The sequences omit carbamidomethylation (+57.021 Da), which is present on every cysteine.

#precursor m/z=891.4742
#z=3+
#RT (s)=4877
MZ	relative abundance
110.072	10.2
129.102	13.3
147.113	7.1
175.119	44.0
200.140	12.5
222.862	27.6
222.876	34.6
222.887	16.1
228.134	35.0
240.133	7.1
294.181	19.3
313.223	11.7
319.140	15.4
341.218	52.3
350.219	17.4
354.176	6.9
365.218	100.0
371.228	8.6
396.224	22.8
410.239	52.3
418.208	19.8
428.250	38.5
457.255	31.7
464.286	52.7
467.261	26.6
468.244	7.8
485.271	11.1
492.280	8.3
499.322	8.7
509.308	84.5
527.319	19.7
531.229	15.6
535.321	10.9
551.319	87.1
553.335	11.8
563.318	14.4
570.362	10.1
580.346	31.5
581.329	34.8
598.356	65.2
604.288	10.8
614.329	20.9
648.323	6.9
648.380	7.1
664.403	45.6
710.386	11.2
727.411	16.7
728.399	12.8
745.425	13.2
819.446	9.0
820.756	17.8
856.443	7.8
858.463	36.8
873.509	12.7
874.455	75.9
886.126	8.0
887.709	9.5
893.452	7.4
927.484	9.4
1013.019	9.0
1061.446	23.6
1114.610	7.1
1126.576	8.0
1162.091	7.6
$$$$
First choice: IVHANIGNPQQTGLDQKPITWWR
Posterior probability: 90%
Runners-up: none close
Chemical formula: C121H186N36O33 | Calculated mass: 2671.3983 Da | Precursor error: +0.9 ppm | Share of listed intensity explained: 13% | Organism: Phaffia rhodozyma | Neutral mass: 2671.401 Da
Fragment ions:
175.12: y1 +R
648.32: y4 +TWW
858.46: y6 +PI
1114.61: y8 +QK
927.48: y15^2+
1013.02: y17^2+ +GN
1126.58: y19^2+ +NI
1162.09: y20^2+ +A
820.76: y21^3+ +H
350.22: b3 +IVH
648.38: b6 +ANI
819.45: b8 +GN
485.27: y7-NH3^2+
110.07: immonium H

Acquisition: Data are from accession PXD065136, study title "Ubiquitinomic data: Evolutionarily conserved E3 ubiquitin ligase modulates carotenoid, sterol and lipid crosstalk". Derived from Phaffia rhodozyma. The sample: strain: CBS 6938; material: cells; time: 12 h culture; extract: K-ε-GG ubiquitin remnant peptide enrichment. Peptides were generated by digestion with trypsin. Run on Q Exactive HF-X, fragmented with HCD.